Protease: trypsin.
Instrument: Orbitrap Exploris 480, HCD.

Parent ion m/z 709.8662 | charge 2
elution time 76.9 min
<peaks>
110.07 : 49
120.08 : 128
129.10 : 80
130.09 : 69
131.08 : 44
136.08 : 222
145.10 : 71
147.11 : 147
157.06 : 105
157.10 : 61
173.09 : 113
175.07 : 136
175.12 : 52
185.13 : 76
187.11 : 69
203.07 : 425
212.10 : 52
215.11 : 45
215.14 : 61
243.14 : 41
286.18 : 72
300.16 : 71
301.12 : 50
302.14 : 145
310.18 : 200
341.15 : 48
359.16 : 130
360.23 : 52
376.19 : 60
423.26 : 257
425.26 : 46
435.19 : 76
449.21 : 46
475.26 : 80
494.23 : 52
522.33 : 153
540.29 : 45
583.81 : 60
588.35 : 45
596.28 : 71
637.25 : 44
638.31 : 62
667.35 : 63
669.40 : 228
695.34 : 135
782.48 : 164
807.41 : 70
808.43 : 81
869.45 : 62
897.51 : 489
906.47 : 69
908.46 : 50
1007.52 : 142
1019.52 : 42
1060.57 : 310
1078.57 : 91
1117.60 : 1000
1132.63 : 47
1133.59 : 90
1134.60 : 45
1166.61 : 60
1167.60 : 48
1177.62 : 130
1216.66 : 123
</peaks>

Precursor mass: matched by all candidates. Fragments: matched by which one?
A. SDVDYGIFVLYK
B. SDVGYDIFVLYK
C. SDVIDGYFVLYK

SDVGYDIFVLYK, option B. b and y ions matched to peaks: 11 for A, 14 for B and 9 for C.

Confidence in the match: confident
Labelled peaks:
Imm-F	120.08
y1-H2O	129.10
y1-NH3	130.09
Imm-Y	136.08
y1	147.11
int VG	157.10
a2	175.07
int DV-CO	187.11
b2	203.07
int DV	215.11
b3	302.14
y2	310.18
b4-H2O	341.15
b4	359.16
int IFV	360.23
int DIF	376.19
y3	423.26
int DVGY	435.19
int GYDI	449.21
int DIFV	475.26
y4	522.33
b6	637.25
y5	669.40
y6	782.48
y7	897.51
y8	1060.57
y9	1117.60
y10	1216.66